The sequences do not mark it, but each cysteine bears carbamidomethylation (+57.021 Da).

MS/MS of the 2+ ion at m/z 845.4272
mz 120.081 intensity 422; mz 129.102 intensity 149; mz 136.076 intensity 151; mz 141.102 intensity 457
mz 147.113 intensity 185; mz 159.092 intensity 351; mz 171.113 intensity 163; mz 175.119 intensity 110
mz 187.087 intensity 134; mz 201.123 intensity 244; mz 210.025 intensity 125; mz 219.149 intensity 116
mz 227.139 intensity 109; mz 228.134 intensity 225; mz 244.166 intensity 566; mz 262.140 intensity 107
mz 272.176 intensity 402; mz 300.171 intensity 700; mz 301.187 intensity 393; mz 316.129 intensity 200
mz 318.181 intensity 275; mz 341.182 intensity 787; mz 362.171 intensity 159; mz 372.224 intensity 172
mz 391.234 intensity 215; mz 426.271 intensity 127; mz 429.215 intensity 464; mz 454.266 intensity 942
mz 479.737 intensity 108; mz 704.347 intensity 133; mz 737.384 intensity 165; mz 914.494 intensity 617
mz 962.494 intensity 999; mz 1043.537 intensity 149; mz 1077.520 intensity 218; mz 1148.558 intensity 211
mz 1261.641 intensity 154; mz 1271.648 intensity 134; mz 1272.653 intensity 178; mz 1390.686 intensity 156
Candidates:
1. IWELADPQGTGFLDK (0.99)
Modifications: none
Elemental formula: C78H116N18O24
Precursor mass error: -0.7 ppm
Explained intensity: 42%
Peak labels: 120.081 [imm(F)], 129.102 [y1-H2O], 147.113 [y1], 159.092 [imm(W)], 262.140 [y2], 272.176 [a2], 300.171 [b2], 318.181 [internal-GFL], 429.215 [b3], 737.384 [y7], 962.494 [y9], 1077.520 [y10], 1148.558 [y11], 1261.641 [y12], 1390.686 [y13]

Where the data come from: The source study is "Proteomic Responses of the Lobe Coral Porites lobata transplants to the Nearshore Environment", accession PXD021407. Sampled organism(s): Porites lobata. Proteolysis was carried out with trypsin. Fragment spectra were generated by HCD and measured on Q Exactive.